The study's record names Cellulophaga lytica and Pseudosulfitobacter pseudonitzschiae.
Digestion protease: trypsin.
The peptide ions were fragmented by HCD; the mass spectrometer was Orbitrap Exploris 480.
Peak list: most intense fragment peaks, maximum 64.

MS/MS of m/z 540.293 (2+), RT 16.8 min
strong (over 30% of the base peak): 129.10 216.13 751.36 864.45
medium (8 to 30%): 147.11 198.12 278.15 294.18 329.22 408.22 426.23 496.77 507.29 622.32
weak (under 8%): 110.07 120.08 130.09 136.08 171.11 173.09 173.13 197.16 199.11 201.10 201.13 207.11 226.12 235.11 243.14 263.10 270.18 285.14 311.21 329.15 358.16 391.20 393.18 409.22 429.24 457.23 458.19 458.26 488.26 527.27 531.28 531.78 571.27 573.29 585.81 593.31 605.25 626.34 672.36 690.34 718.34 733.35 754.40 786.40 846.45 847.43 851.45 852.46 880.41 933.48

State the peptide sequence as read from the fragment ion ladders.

The 2+ precursor at m/z 540.293 corresponds to a neutral mass of 1078.571 Da.

In the y series, reading runs from the C-terminus and begins at water plus a proton (19.018):
y1 147.11: +128.09 = K
y2 294.18: +147.07 = F
y3 408.22: +114.04 = N
y4 507.29: +99.07 = V
y5 622.32: +115.03 = D
y6 751.36: +129.04 = E
y7 864.45: +113.09 = L/I
MH+ - last y ion: 215.13 = maybe K + S; order not shown

In the b series, reading runs from the N-terminus and begins at a proton (1.007):
b2 216.13: +215.12 = maybe K + S; order not shown
b3 329.22: +113.09 = L/I
b4 458.26: +129.04 = E
b5 573.29: +115.03 = D
b6 672.36: +99.07 = V
b7 786.40: +114.04 = N
b8 933.48: +147.08 = F
Going from the last b ion to the whole peptide (MH+ minus water): 128.09 = K

Result: [gap 215.12]LEDVNFK, incomplete where a mass is shown. L stands for leucine or isoleucine, which have the same mass.

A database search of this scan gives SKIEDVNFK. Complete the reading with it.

The gap of 215.12 is SK, calculated 215.127.
The whole peptide comes to 1078.566 Da, against 1078.571 measured.

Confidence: very high
What each peak is:
120.08  F immonium
129.10  y1-H2O
130.09  y1-NH3
147.11  y1
198.12  b2-H2O
199.11  b2-NH3
216.13  b2
243.14  int. IE
294.18  y2
311.21  b3-H2O
329.15  int. DVN
329.22  b3
358.16  int. IED
391.20  y3-NH3
408.22  y3
457.23  int. IEDV
458.19  int. EDVN
458.26  b4
488.26  y8-NH3(2+)
496.77  y8(2+)
507.29  y4
531.28  prec-H2O(2+)
573.29  b5
622.32  y5
672.36  b6
733.35  y6-H2O
751.36  y6
786.40  b7
847.43  y7-NH3
864.45  y7
933.48  b8